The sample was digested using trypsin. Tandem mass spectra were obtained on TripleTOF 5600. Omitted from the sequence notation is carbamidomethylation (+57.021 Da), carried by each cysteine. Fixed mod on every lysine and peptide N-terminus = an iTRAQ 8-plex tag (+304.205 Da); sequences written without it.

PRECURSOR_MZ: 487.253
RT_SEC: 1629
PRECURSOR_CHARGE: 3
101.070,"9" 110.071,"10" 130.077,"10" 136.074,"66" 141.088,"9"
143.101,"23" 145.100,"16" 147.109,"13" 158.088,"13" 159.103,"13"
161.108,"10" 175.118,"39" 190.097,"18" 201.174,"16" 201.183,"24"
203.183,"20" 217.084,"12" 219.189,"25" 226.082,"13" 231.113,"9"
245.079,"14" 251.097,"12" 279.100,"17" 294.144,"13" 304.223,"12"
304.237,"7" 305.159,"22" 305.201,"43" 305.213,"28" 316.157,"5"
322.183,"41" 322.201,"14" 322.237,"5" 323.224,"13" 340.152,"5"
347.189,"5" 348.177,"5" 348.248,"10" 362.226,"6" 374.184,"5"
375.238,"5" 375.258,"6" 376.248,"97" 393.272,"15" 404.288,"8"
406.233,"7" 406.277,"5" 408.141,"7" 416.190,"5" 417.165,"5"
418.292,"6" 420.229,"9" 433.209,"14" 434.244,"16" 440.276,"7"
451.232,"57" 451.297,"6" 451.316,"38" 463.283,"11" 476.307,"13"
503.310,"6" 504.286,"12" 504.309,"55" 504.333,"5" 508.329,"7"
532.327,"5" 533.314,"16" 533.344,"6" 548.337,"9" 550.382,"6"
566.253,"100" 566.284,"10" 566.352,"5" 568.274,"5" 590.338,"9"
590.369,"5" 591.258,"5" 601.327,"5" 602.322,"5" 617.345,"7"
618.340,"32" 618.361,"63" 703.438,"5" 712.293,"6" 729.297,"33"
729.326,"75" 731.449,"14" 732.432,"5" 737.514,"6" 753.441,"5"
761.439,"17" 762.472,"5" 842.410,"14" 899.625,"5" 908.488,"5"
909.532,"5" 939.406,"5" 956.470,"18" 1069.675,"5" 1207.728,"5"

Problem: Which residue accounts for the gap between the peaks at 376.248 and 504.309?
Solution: The distance between the peaks is 128.061, which fits the residue mass of glutamine (Q), 128.059.

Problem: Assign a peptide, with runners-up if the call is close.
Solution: AQNLYDEFR
Conf.: 0.99
Alternative assignments: none

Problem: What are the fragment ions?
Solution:
101.070  imm(Q)
136.074  imm(Y)
175.118  y1
217.084  DE-CO internal
245.079  DE internal
279.100  YD internal
305.159  y2-NH3
305.213  whole tag
322.183  y2
348.248  a1
376.248  b1
408.141  YDE internal
451.232  y3
476.307  a2
504.309  b2
566.253  y4
601.327  b3-NH3
618.361  b3
712.293  y5-NH3
729.326  y5
731.449  b4
842.410  y6
939.406  y7-NH3

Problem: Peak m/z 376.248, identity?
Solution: The ion b1 accounts for m/z 376.248: the first residue (A), charge 1+.

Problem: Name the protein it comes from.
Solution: 4-alpha-glucanotransferase (Ahy_A10g048682, A0A445B5M7), residues 363 to 371; it is shared, with other genes numbering 2.

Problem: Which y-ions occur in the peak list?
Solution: y1, y2, y3, y4, y5 and y6.

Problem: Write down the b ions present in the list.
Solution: b1, b2, b3 and b4.